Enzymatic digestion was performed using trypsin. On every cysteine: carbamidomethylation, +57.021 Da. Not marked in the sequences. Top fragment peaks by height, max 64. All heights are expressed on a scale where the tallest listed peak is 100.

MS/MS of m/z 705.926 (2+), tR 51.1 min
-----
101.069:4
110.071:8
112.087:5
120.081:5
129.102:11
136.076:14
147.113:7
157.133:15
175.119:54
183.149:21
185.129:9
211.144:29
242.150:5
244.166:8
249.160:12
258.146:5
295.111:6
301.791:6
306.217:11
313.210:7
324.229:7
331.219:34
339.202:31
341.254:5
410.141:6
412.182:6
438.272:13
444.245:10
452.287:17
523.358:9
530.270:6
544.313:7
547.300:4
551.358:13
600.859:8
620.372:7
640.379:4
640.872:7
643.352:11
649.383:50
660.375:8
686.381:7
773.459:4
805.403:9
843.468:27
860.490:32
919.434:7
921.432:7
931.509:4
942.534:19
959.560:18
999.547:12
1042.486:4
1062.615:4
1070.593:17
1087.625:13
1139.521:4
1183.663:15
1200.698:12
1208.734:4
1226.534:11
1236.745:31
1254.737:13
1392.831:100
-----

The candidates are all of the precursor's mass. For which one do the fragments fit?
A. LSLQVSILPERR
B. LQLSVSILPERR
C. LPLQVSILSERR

Which one? C, LPLQVSILSERR.

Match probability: 0.99
Annotation:
y1 +R 175.119
y2 +R 331.219
y4 +SE 547.300
y5 +L 660.375
y6 +I 773.459
y7 +S 860.490
y8 +V 959.560
y9 +Q 1087.625
y9++ 544.313
y10 +L 1200.698
y10++ 600.859
y11++ +P 649.383
b2 +LP 211.144
b3 +L 324.229
b4 +Q 452.287
b5 +V 551.358
b11 1236.745
y2-H2O 313.210
y4-NH3 530.270
y5-NH3 643.352
y7-NH3 843.468
y8-NH3 942.534
y9-NH3 1070.593
y10-NH3 1183.663
y11-H2O++ 640.379
y11-NH3++ 640.872
b3-H2O 306.217
b6-H2O 620.372
b10-H2O 1062.615
a2 183.149
a5 523.358
a11 1208.734
internal LQ 242.150
internal PLQ 339.202
internal PLQV 438.272
imm Q 101.069
imm R-NH3 112.087